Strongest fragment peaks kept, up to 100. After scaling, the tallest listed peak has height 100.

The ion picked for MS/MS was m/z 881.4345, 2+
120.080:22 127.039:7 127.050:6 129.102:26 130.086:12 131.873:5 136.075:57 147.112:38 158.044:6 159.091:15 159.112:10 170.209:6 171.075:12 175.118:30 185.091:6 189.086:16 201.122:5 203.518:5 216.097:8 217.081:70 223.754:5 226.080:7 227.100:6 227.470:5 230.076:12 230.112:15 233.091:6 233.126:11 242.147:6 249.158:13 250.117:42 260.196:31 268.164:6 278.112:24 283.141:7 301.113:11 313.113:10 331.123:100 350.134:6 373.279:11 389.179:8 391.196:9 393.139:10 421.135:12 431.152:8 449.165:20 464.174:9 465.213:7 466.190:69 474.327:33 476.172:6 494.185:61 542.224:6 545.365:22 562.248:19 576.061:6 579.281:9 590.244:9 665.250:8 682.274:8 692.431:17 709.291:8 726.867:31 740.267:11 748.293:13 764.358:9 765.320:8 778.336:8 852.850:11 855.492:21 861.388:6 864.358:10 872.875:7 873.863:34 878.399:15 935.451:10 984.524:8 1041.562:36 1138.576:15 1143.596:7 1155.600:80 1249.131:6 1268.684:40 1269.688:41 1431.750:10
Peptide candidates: {"TDNYINGEYFATIIK": "99%"}
Modified residues: none
Precursor error: -4.4 ppm
Matched intensity: 66%
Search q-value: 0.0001
Source protein: AMP deaminase 1 (Ampd1, Q3V1D3)
Location: 392-406
Taxon: Mus musculus
Measured neutral mass: 1760.854 Da
Residues whose order the peaks leave open: T1-D2
Peak labels:
  120.08 imm F
  129.10 y1-H2O
  130.09 y1-NH3
  136.08 imm Y
  147.11 y1
  189.09 a2
  217.08 b2
  230.08 DN internal
  250.12 NY-CO internal
  260.20 y2
  278.11 NY internal
  301.11 NGE internal
  313.11 b3-H2O
  331.12 b3
  350.13 GEY internal
  373.28 y3
  391.20 NYI internal
  393.14 DNY internal
  464.17 NGEY internal
  466.19 a4
  474.33 y4
  476.17 b4-H2O
  494.19 b4
  545.37 y5
  590.24 b5-NH3
  692.43 y6
  778.34 b7
  855.49 y7
  1041.56 y9
  1138.58 y10-NH3
  1155.60 y10
  1268.68 y11
  1269.69 y11 isotope
  1431.75 y12

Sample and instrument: Sample origin: Mus musculus. Recorded for this sample: strain: C57BL/6J; material: quadriceps muscle; extract: multiplexed kinase inhibitor bead enrichment. Peptides were produced with trypsin as the protease. How were the spectra acquired? On Q Exactive HF, using HCD.